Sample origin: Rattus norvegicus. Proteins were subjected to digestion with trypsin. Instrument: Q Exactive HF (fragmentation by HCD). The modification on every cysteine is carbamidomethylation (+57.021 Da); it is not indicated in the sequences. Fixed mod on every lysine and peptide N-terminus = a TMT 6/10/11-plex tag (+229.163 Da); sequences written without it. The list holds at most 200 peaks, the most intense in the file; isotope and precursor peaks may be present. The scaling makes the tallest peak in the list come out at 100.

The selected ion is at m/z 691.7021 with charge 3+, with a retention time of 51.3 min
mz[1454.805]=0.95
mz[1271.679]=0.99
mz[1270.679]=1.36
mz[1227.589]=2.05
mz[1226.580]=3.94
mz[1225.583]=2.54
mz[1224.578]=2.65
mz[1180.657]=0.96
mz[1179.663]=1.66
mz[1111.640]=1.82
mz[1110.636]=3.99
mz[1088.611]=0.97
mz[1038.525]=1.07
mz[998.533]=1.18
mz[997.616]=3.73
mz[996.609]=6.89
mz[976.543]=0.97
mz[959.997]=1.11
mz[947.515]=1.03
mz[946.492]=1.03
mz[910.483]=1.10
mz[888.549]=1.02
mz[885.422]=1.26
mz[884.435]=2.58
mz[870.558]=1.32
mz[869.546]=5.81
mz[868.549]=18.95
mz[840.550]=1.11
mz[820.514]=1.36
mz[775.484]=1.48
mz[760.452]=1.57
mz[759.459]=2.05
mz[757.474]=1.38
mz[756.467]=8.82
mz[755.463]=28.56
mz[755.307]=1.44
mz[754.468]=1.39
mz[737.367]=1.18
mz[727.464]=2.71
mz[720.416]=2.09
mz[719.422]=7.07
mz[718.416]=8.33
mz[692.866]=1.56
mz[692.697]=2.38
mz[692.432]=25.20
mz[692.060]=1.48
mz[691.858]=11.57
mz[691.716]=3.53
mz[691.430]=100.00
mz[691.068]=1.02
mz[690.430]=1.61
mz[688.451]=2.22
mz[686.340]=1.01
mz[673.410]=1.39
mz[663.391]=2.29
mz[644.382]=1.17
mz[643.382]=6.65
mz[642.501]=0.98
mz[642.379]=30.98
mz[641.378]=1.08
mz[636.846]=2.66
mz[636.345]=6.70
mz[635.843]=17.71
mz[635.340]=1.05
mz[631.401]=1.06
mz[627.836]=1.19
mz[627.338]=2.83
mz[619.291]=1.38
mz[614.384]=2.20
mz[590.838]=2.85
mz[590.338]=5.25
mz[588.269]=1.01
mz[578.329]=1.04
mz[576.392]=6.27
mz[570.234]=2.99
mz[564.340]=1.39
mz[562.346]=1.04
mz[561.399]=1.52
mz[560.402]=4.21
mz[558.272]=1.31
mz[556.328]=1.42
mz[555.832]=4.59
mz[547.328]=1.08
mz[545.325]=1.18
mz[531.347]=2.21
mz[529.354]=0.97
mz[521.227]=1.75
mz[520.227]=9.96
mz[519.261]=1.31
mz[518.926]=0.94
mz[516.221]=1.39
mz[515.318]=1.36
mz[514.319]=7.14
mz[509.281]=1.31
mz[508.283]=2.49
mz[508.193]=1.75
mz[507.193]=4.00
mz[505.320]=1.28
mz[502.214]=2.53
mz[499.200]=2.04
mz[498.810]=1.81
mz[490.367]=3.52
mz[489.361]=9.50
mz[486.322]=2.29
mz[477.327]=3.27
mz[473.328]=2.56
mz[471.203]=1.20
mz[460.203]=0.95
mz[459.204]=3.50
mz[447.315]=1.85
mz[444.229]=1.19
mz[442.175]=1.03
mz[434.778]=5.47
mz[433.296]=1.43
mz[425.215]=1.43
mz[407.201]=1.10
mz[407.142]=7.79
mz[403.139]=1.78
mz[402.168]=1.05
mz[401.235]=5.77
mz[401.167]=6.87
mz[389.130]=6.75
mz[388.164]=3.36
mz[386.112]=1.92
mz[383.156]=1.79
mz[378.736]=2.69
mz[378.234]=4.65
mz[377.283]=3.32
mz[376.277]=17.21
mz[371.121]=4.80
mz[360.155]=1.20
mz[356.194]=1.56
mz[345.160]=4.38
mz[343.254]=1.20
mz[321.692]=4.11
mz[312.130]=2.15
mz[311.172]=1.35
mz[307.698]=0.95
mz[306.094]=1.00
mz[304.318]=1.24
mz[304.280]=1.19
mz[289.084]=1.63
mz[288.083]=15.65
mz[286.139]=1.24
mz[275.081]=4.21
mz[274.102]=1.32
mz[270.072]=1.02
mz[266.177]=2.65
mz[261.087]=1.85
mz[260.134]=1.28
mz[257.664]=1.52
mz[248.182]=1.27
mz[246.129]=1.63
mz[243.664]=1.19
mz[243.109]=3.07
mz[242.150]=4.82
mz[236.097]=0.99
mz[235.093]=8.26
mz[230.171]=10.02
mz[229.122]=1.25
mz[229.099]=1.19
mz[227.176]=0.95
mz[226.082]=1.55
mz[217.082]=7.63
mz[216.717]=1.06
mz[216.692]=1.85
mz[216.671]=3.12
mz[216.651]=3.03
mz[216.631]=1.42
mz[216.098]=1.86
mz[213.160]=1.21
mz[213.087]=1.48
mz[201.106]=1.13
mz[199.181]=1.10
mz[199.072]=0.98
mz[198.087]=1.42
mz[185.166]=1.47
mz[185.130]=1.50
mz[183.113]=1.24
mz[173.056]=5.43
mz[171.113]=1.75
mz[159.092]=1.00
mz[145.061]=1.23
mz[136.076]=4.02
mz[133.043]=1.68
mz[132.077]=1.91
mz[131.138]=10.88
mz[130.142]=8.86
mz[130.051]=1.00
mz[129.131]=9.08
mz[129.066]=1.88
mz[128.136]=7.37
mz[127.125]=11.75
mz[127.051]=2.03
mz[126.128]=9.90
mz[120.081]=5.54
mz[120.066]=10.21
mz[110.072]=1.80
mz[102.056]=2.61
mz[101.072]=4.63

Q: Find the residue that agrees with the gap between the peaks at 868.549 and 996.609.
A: Peak-to-peak difference 128.060; matches glutamine (Q), residue mass 128.059.

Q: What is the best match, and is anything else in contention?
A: GNLQLLQNCLAVLN(+0.98)GDT
Estimated confidence: very strong, 98%
Not ruled out: none in contention

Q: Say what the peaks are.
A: 101.072 -> imm(Q) | 102.056 -> y(1)-H2O | 120.066 -> y(1) | 126.128 -> tag reporter | 127.125 -> tag reporter | 128.136 -> tag reporter | 129.131 -> tag reporter | 130.142 -> tag reporter | 131.138 -> tag reporter | 133.043 -> imm(C(cam)) | 217.082 -> y(2)-H2O | 230.171 -> tag ion | 235.093 -> y(2) | 236.097 -> y(2) 13C | 274.102 -> y(3)-H2O | 286.139 -> LN(+0.98)G internal | 288.083 -> N(+0.98)GD internal | 289.084 -> N(+0.98)GD internal 13C | 345.160 -> CLA internal | 356.194 -> NLQ internal | 388.164 -> NCL internal | 389.130 -> y(4)-H2O | 401.167 -> LN(+0.98)GD internal | 401.235 -> b(2) | 402.168 -> LN(+0.98)GD internal 13C | 403.139 -> QNC internal | 407.142 -> y(4) | 444.229 -> CLAV internal | 459.204 -> NCLA internal | 460.203 -> NCLA internal 13C | 486.322 -> a(3) | 502.214 -> y(5)-H2O | 514.319 -> b(3) | 515.318 -> b(3) 13C | 516.221 -> LQNC internal | 520.227 -> y(5) | 521.227 -> y(5) 13C | 614.384 -> a(4) | 619.291 -> y(6) | 642.379 -> b(4) | 643.382 -> b(4) 13C | 644.382 -> b(4) 13C2 | 727.464 -> a(5) | 755.463 -> b(5) | 756.467 -> b(5) 13C | 757.474 -> b(5) 13C2 | 840.550 -> a(6) | 868.549 -> b(6) | 869.546 -> b(6) 13C | 996.609 -> b(7) | 997.616 -> b(7) 13C | 1270.679 -> b(9) | 1271.679 -> b(9) 13C | 1454.805 -> b(11)